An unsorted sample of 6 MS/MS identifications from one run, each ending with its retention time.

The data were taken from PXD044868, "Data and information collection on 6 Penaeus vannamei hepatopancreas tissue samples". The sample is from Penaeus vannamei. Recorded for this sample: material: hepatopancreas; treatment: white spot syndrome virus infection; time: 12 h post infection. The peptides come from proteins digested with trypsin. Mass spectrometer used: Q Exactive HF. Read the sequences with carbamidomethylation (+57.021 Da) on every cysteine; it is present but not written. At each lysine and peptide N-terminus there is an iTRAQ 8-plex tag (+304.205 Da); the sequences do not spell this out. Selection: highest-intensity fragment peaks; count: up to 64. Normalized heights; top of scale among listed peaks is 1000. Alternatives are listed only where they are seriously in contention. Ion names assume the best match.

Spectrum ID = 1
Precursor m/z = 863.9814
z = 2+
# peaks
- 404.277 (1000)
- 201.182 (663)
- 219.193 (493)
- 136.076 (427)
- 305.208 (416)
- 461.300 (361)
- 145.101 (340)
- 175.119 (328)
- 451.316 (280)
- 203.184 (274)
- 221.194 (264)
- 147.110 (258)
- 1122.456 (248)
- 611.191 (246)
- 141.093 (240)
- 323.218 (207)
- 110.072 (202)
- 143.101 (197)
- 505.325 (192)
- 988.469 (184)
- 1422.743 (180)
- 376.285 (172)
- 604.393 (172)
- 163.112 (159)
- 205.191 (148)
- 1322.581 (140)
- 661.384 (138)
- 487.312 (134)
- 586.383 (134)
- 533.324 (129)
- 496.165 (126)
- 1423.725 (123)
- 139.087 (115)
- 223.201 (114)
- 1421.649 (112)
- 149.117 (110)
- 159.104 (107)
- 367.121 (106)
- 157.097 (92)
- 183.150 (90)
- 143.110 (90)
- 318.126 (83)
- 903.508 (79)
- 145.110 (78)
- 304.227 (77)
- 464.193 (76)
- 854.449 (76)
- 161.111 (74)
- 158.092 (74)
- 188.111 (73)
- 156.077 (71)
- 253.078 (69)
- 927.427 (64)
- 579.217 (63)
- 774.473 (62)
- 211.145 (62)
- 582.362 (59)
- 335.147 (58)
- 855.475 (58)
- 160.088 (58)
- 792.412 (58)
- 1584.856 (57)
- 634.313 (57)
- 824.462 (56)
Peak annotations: a1 (376.285), b1 (404.277), y1 (451.316), a2 (505.325), b2 (533.324), y2 (582.362), b3 (661.384), b4 (774.473), y4 (824.462), precursor-NH3^2 (855.475), b5 (903.508)
Interpretation: VEQLENQMK, firm
Eluted at 37.9 min

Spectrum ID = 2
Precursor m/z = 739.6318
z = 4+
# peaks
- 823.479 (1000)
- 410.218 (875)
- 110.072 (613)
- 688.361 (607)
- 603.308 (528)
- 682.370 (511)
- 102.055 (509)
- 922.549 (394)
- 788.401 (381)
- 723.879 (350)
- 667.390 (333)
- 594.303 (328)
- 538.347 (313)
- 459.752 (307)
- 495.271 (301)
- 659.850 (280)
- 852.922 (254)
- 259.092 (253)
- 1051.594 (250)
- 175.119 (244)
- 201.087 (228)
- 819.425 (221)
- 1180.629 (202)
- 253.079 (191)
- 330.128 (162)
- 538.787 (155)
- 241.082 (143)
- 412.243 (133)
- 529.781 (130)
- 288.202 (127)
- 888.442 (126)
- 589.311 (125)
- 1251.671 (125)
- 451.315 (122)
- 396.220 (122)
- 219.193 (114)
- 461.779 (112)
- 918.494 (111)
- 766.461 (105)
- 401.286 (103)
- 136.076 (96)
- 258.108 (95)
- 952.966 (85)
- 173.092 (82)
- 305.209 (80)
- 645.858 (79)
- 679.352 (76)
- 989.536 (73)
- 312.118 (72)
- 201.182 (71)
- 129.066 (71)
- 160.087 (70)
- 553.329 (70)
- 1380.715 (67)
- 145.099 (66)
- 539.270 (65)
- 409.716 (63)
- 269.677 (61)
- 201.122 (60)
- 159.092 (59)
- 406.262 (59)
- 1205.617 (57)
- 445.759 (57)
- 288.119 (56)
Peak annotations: immonium E (102.055), immonium H (110.072), int. GA (129.066), int. AE-CO (173.092), y1 (175.119), int. AE (201.087), int. EE-H2O (241.082), int. GAE (258.108), int. EE (259.092), y4^2 (269.677), int. ASE (288.119), y2 (288.202), int. AEE-H2O (312.118), int. AEE (330.128), y3 (401.286), b1 (406.262), b4^2 (410.218), y7^2 (412.243), b5^2 (459.752), y8^2 (461.779), b6^2 (495.271), b7-H2O^2 (529.781), y4 (538.347), b7^2 (538.787), b2 (553.329), b8-H2O^2 (594.303), b8^2 (603.308), b9^2 (659.850), y5 (667.390), b10-H2O^2 (679.352), b3 (682.370), b10^2 (688.361), b11^2 (723.879), y6 (766.461), b12^2 (788.401), b4 (819.425), y7 (823.479), b13^2 (852.922), b14^2 (888.442), b5 (918.494), y8 (922.549), b15^2 (952.966), b6 (989.536), y9 (1051.594), y10 (1180.629), b8 (1205.617), y11 (1251.671), y12 (1380.715)
Interpretation: TFEHVASEIGAEEAEEVGVEHLLR, firm
Eluted at 53.3 min

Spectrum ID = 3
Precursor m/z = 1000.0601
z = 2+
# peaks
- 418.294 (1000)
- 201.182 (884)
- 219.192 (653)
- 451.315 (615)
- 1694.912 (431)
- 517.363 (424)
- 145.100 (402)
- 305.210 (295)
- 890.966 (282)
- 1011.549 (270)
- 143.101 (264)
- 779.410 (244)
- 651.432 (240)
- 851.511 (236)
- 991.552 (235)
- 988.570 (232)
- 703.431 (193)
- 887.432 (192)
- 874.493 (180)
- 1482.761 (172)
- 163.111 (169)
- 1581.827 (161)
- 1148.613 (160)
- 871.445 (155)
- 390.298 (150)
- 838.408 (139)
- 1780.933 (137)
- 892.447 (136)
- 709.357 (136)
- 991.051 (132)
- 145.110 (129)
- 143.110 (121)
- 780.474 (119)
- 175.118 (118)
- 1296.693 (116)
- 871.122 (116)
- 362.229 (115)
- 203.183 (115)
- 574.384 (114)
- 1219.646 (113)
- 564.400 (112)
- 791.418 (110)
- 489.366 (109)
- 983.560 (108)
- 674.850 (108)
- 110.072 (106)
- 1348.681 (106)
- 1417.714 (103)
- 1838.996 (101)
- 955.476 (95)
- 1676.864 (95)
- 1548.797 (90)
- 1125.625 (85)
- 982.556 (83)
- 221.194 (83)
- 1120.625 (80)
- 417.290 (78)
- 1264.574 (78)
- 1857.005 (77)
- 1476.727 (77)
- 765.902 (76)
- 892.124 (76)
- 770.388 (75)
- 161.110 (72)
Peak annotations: immonium H (110.072), tag ion (305.210), a1 (390.298), b1 (418.294), y1 (451.315), a2 (489.366), b2 (517.363), y2 (564.400), b3 (574.384), y3 (651.432), b10^2 (674.850), b4 (703.431), b11-H2O^2 (709.357), b12-H2O^2 (765.902), y4 (780.474), y12^2 (791.418), y5 (851.511), b6 (874.493), a7 (983.560), y6 (988.570), precursor-H2O^2 (991.051), precursor-NH3^2 (991.552), b7 (1011.549), y7 (1125.625), b8 (1148.613), b9 (1219.646), y9 (1296.693), b10 (1348.681), b11-H2O (1417.714), y11 (1482.761), b12 (1548.797), y12 (1581.827)
Interpretation: LVGEGNHHAESIK, firm
Eluted at 24.1 min

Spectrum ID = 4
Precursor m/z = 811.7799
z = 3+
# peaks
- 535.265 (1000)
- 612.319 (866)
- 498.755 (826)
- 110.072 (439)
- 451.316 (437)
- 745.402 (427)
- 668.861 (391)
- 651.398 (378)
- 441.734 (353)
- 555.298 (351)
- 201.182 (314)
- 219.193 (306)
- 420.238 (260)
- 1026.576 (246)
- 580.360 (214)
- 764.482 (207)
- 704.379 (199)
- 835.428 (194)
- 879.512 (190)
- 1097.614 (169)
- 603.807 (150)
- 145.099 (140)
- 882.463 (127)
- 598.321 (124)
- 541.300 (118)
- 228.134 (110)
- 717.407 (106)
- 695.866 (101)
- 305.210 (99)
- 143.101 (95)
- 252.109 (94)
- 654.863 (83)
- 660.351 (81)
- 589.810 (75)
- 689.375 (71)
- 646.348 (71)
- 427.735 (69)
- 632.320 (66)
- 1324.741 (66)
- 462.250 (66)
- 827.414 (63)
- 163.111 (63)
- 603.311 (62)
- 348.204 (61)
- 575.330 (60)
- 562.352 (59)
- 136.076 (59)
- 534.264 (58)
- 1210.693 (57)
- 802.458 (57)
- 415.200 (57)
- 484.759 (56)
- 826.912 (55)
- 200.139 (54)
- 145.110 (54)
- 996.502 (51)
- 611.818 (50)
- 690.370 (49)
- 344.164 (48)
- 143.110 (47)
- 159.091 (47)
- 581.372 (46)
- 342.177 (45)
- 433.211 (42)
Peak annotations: immonium H (110.072), int. NL-CO (200.139), int. NL (228.134), int. HN (252.109), tag ion (305.210), int. NLN (342.177), int. PLH (348.204), b1 (420.238), b5^2 (441.734), y1 (451.316), b6^2 (498.755), b2 (535.265), b7^2 (555.298), y2-H2O (562.352), int. PLHNL (575.330), y2 (580.360), b8-H2O^2 (603.311), b8-NH3^2 (603.807), b8^2 (612.319), b3 (632.320), y3 (651.398), b9-NH3^2 (660.351), b9^2 (668.861), int. PLHNLN (689.375), b10-NH3^2 (695.866), b10^2 (704.379), a4 (717.407), b4 (745.402), y4 (764.482), b12-NH3^2 (826.912), b12-NH3^2 13C (827.414), b12^2 (835.428), y5 (879.512), b5 (882.463), b6 (996.502), y6 (1026.576), y7 (1097.614), y8 (1210.693), y9 (1324.741)
Interpretation: DDPLHNLNLAFDIAEK, firm
Eluted at 53.1 min

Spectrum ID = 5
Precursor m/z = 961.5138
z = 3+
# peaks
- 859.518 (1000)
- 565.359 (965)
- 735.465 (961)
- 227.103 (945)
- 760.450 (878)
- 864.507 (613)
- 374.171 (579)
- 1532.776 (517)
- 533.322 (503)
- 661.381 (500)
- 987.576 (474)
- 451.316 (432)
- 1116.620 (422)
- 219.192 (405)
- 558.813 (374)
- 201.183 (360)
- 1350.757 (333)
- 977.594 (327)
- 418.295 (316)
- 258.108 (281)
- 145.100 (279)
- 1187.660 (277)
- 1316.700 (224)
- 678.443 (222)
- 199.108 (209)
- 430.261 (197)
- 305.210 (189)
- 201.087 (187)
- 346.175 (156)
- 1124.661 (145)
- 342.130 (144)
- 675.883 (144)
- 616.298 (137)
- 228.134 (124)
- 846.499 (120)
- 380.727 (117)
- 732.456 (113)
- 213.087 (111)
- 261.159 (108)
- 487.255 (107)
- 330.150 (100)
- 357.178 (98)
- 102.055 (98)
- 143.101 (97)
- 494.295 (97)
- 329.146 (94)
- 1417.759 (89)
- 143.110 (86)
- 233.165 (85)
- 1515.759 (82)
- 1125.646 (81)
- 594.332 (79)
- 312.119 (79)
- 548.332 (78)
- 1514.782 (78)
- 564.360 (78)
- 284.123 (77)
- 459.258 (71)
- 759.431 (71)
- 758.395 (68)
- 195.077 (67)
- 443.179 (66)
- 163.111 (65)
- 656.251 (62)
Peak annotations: immonium E (102.055), int. PE-CO (199.108), int. EA (201.087), int. DP (213.087), int. PE (227.103), int. QV (228.134), int. FL-CO (233.165), int. QE (258.108), int. FL (261.159), tag ion (305.210), int. QEA (329.146), int. DPE (342.130), int. VQE (357.178), int. PEF (374.171), b1 (418.295), int. ETDP (443.179), y1 (451.316), int. PEFL (487.255), b2 (533.322), y2-NH3 (548.332), y2 (565.359), int. PEFLE (616.298), b3 (661.381), y9^2 (675.883), y3 (678.443), a4 (732.456), y4 (735.465), b4 (760.450), y5-H2O (846.499), b5 (859.518), y5 (864.507), y6 (977.594), b6 (987.576), b7 (1116.620), y7 (1124.661), b8 (1187.660), b9 (1316.700), y9 (1350.757), b10 (1417.759), b11-NH3 (1515.759), b11 (1532.776)
Interpretation: LDQVVQEAETDPEFLEGINK, firm
Eluted at 54.8 min

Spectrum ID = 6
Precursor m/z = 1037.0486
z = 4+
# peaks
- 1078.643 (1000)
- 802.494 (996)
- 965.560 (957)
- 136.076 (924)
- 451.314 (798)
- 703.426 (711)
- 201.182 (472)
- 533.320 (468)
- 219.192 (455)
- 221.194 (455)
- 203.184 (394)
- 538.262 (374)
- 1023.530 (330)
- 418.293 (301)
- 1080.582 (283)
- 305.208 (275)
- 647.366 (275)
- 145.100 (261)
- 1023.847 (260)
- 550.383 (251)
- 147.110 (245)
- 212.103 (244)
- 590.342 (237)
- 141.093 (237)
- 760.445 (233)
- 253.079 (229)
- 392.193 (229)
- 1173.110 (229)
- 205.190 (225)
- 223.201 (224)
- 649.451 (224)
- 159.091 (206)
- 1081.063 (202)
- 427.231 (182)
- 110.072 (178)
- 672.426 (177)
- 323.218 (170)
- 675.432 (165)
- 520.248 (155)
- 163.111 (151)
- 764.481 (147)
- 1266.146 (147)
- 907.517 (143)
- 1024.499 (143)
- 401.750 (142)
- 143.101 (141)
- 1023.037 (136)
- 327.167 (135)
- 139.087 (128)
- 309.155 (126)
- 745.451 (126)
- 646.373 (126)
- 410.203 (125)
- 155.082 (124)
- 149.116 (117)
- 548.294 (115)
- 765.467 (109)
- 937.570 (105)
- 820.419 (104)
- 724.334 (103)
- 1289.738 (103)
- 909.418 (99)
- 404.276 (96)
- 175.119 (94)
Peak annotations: immonium Y (136.076), int. PG (155.082), immonium W (159.091), int. PGG (212.103), int. PGGP (309.155), int. PTQ (327.167), int. PGGPT (410.203), b1 (418.293), y1 (451.314), b2 (533.320), int. PGGPTQ (538.262), y2 (550.383), b3 (590.342), y3 (649.451), y6^2 (672.426), a4 (675.432), b4 (703.426), y4 (764.481), y8^2 (765.467), b5 (802.494), b6 (965.560), y12^2 (1023.037), b7 (1078.643), b10 (1289.738)
Interpretation: IDGIVYLPGGPTQWGQNEQEEADKFDVVK, firm
Eluted at 53.2 min